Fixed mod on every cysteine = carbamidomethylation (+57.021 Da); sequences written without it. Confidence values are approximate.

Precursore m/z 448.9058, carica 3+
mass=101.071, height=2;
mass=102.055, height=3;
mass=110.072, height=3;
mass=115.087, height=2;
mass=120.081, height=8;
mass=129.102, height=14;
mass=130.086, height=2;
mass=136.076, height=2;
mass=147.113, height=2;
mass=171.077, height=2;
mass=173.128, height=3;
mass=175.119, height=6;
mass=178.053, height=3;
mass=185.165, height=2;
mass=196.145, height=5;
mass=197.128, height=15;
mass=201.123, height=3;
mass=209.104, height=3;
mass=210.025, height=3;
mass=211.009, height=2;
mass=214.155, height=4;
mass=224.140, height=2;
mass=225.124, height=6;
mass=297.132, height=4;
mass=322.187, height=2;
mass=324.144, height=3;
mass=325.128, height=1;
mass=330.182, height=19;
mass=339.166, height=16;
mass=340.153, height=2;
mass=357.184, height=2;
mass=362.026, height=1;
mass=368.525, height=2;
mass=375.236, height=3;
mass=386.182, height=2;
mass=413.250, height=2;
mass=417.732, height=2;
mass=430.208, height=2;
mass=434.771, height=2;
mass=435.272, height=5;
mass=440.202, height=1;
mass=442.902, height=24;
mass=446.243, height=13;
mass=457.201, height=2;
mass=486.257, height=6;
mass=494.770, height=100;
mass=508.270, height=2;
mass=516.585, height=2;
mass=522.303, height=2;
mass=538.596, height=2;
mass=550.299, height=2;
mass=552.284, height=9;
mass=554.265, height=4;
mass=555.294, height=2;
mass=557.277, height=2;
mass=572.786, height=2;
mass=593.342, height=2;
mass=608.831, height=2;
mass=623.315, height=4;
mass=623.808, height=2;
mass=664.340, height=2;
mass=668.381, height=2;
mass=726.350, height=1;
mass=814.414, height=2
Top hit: QLDPGQRDLFR
Estimated confidence: secure, 99%
PTMs: none; Molecular formula: C58H93N19O18; Monoisotopic mass: 1343.6946 Da; Precursor mass error: +0.7 ppm; Bond coverage: 9 of 10; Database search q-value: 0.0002; Observed mass: 1343.696 Da; Residues the ladder does not order: Q6-R7
Identified fragments: 494.770 = y8^2, 442.902 = precursor-H2O^3, 330.182 = y8^3, 339.166 = b3-H2O, 446.243 = y7^2, 552.284 = y9^2, 120.081 = F immonium, 225.124 = b2-NH3, 175.119 = y1, 486.257 = y8-NH3^2, 435.272 = y3, 214.155 = a2, 554.265 = int PGQRD, 101.071 = a1, 608.831 = y10^2, 368.525 = y9^3, 340.153 = b3-NH3, 550.299 = y4, 224.140 = b2-H2O, 322.187 = y2, 417.732 = y6^2

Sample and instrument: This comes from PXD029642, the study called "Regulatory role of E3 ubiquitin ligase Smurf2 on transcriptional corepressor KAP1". The sample originates from Homo sapiens. Sample conditions: strain: HEK293T; material: cells; genotype: FLAG-KAP1 overexpression. The peptides result from digestion with trypsin. MS instrument: Q Exactive | fragmentation: HCD.